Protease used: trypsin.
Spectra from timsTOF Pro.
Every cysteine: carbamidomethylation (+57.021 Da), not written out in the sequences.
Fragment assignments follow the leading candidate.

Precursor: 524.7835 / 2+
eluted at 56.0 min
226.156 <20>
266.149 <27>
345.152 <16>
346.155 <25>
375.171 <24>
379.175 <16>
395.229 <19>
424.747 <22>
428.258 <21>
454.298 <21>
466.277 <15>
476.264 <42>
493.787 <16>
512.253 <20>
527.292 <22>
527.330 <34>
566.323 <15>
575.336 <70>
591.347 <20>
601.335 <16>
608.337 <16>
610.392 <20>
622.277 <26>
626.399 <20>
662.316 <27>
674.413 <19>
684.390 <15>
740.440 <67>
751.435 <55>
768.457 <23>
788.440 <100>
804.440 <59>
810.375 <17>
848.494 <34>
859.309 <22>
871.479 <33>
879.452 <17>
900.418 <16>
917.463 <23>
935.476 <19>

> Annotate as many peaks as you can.
y4	476.264
y5 +V	575.336
y6 +V	674.413
y7 +N	788.440
y8 +M(ox)	935.476
b3 +IM(ox)N	375.171
y3-NH3	346.155
y8-CH4SO	871.479

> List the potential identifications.
* IM(ox)NVVIMGR (confidence 99%)

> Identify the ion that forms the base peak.
The ion y7 gives the peak at m/z 788.440; it corresponds to the last 7 residues (NVVIMGR), charge 1+.

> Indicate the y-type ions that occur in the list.
y4, y5, y6, y7 and y8.

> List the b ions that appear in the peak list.
b3.